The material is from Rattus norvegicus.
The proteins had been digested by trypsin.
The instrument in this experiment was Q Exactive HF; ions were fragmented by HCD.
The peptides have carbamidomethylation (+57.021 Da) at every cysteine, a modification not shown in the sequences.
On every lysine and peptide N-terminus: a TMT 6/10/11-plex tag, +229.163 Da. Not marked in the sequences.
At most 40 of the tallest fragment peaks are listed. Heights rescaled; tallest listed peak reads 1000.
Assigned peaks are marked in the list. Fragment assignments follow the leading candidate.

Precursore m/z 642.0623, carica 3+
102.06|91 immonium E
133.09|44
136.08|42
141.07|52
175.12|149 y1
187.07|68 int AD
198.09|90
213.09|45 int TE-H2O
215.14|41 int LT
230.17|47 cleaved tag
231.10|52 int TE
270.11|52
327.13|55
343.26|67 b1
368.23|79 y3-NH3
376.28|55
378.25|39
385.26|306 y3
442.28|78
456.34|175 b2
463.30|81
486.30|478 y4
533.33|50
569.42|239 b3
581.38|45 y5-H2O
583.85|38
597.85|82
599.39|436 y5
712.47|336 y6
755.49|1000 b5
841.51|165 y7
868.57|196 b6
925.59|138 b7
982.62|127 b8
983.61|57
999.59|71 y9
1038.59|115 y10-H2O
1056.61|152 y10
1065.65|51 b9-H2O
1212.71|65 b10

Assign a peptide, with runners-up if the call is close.
LLLADLGGTELLTPLR
Chance of being right: 0.99
Next best: none

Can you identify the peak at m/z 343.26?
The ion b1 gives the peak at m/z 343.26; it corresponds to the first residue (L), charge 1+.

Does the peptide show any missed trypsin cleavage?
Zero.

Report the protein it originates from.
von Willebrand factor A domain-containing protein 5A (Vwa5al1, D4A1U8), residues 476 to 491.